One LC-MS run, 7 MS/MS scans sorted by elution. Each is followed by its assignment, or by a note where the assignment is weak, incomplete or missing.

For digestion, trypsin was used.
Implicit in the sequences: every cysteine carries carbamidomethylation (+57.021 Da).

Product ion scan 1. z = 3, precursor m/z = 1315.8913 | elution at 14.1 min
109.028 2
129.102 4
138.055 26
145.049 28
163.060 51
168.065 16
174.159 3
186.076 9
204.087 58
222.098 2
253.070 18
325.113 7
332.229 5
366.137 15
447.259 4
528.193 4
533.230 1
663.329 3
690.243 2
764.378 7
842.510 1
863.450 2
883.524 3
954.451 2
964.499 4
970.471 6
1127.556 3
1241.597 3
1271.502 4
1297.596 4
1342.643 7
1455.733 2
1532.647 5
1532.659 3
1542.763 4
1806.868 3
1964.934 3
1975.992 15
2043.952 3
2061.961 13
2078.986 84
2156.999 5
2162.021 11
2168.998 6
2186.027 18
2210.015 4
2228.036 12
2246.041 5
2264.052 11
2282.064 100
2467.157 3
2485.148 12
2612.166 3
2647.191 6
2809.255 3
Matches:
1. NGTTYSITNYTVTSEDGKK + an N-glycan of composition HexNAc6Hex4 (+1866.688 Da) (site open)	90%
Annotation:
332.229 → y3
447.259 → y4
663.329 → y6
764.378 → y7
863.450 → y8
964.499 → y9
1127.556 → y10
1241.597 → y11
1342.643 → y12
1455.733 → y13
1542.763 → y14
1806.868 → y16
954.451 → y17 2+
1964.934 → y18
129.102 → y1-H2O
1297.596 → b12-H2O
138.055 → HexNAc fragment oxonium
168.065 → HexNAc-2H2O oxonium
186.076 → HexNAc-H2O oxonium
204.087 → HexNAc oxonium
366.137 → HexHexNAc oxonium
528.193 → Hex2HexNAc oxonium
2078.986 → Y0
2282.064 → Y1
2485.148 → Y2
2647.191 → Y3
2809.255 → Y4

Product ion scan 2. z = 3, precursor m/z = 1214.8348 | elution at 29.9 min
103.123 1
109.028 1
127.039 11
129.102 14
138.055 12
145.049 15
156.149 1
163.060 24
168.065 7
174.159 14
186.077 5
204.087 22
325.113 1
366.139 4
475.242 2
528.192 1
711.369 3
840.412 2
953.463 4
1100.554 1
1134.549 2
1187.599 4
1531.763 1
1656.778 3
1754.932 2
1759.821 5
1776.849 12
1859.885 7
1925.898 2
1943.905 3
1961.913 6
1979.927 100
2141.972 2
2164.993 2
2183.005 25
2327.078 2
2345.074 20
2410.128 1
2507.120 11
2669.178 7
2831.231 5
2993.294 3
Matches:
1. M[+15.9949]N[+1848.6392]ASSVSFLEHVYHR picked at isotope +1	90%
Annotation:
475.242 → y3
711.369 → y5
840.412 → y6
1100.554 → y8
1187.599 → y9
1531.763 → y13
138.055 → HexNAc fragment oxonium
168.065 → HexNAc-2H2O oxonium
186.077 → HexNAc-H2O oxonium
204.087 → HexNAc oxonium
366.139 → HexHexNAc oxonium
528.192 → Hex2HexNAc oxonium
2141.972 → Y1+Fuc
2345.074 → Y2+Fuc

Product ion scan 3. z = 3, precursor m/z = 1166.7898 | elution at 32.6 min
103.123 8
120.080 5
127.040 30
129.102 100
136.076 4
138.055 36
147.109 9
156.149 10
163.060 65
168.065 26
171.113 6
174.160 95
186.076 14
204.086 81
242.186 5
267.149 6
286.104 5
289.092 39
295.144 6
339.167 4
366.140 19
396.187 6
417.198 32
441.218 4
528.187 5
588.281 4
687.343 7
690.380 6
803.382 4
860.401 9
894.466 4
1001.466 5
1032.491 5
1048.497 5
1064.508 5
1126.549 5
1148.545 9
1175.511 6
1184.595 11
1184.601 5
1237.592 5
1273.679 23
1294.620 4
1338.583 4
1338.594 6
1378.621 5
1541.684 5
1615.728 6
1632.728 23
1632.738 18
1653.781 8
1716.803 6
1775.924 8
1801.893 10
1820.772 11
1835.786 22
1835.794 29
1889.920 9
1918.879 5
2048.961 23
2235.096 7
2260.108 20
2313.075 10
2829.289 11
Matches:
1. FFYSNN[+1864.6342]GSQFYMK picked at isotope +1	90%
Annotation:
441.218 → y3
588.281 → y4
803.382 → y6
860.401 → y7
1175.511 → y10
1338.583 → y11
295.144 → b2
129.102 → y1-H2O
267.149 → a2
138.055 → HexNAc fragment oxonium
168.065 → HexNAc-2H2O oxonium
186.076 → HexNAc-H2O oxonium
204.086 → HexNAc oxonium
366.140 → HexHexNAc oxonium
528.187 → Hex2HexNAc oxonium
1632.728 → Y0
1835.794 → Y1
120.080 → imm. F
136.076 → imm. Y

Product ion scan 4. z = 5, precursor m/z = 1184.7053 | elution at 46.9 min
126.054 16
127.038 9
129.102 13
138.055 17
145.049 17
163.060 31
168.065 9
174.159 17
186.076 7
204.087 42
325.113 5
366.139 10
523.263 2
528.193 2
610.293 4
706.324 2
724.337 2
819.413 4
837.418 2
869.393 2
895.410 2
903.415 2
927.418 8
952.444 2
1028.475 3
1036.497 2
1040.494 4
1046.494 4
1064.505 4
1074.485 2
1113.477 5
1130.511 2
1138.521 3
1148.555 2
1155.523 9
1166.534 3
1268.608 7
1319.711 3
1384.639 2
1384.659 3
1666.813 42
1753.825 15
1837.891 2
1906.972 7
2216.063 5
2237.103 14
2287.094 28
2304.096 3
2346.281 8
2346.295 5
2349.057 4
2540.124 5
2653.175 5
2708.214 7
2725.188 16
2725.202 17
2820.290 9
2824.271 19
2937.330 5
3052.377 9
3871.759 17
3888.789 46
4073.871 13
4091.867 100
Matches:
1. GPSQAQHISYSLDGGYTFQHYSDNAVLDIN[+2028.7404]SSNFR picked at isotope +2	90%
Annotation:
523.263 → y4
610.293 → y5
724.337 → y6
837.418 → y7
952.444 → y8
2820.290 → y25
706.324 → b7
819.413 → b8
1384.659 → b13
2540.124 → b23
2725.188 → b25
2824.271 → b26
2937.330 → b27
3052.377 → b28
1138.521 → b11-H2O
2708.214 → b25-NH3
138.055 → HexNAc fragment oxonium
168.065 → HexNAc-2H2O oxonium
186.076 → HexNAc-H2O oxonium
204.087 → HexNAc oxonium
366.139 → HexHexNAc oxonium
528.193 → Hex2HexNAc oxonium
1074.485 → Y2 4+
1155.523 → Y4 4+
3888.789 → Y0
4091.867 → Y1

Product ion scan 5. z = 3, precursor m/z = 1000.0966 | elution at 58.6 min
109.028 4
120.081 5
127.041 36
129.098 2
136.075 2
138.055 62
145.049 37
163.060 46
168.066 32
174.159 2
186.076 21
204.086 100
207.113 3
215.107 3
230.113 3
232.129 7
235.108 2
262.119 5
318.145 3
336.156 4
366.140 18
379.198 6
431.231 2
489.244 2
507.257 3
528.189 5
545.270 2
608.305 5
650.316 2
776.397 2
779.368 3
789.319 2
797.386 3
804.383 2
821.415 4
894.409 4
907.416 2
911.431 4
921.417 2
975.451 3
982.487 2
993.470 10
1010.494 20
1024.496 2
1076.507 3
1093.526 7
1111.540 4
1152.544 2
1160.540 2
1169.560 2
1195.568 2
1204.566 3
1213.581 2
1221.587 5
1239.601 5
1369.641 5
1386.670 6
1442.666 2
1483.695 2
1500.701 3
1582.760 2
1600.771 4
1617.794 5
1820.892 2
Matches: no confident match

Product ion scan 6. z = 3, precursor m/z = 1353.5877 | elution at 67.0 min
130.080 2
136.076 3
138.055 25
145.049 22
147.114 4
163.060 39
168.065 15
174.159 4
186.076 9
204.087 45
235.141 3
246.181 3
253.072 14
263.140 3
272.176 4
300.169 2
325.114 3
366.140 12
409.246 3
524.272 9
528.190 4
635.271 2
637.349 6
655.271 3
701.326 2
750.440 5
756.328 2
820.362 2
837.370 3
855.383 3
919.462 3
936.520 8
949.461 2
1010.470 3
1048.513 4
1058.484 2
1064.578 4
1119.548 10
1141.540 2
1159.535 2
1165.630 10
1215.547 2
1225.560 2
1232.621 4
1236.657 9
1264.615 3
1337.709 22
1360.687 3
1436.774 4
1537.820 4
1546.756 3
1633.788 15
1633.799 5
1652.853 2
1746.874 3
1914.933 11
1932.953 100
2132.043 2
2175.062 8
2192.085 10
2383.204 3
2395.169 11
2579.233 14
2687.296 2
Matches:
1. YVYN[+1864.6342]DTVTATQWLIDYVK picked at isotope +2	90%
Annotation:
147.114 → y1
246.181 → y2
409.246 → y3
524.272 → y4
637.349 → y5
750.440 → y6
936.520 → y7
1064.578 → y8
1165.630 → y9
1236.657 → y10
1337.709 → y11
1436.774 → y12
1537.820 → y13
1652.853 → y14
263.140 → b2
655.271 → b5
756.328 → b6
855.383 → b7
837.370 → b7-H2O
235.141 → a2
138.055 → HexNAc fragment oxonium
168.065 → HexNAc-2H2O oxonium
186.076 → HexNAc-H2O oxonium
204.087 → HexNAc oxonium
366.140 → HexHexNAc oxonium
528.190 → Hex2HexNAc oxonium
2192.085 → Y0
2395.169 → Y1
272.176 → internal-WL-CO
300.169 → internal-WL
136.076 → imm. Y

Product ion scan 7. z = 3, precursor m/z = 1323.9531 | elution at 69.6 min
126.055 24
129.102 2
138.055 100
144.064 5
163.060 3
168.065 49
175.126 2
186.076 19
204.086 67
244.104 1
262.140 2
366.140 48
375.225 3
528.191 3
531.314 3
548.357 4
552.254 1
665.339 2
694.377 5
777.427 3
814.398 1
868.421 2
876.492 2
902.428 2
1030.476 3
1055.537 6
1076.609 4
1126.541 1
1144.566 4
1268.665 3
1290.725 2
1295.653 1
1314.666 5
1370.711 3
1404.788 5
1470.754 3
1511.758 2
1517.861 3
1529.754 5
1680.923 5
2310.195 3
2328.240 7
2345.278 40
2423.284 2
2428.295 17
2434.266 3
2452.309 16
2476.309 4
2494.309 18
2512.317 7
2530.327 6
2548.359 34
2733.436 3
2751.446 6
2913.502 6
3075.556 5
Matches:
1. N[+1622.5816]QTHAIYINTLSLVNDFIIR picked at isotope +2	90%
Annotation:
548.357 → y4
777.427 → y6
876.492 → y7
1076.609 → y9
1290.725 → y11
1404.788 → y12
1517.861 → y13
1680.923 → y14
552.254 → b5
665.339 → b6
1055.537 → b9
694.377 → y12-NH3 2+
138.055 → HexNAc fragment oxonium
144.064 → HexNAc fragment oxonium
168.065 → HexNAc-2H2O oxonium
186.076 → HexNAc-H2O oxonium
204.086 → HexNAc oxonium
366.140 → HexHexNAc oxonium
528.191 → Hex2HexNAc oxonium
2345.278 → Y0
2548.359 → Y1
2751.446 → Y2
2913.502 → Y3
3075.556 → Y4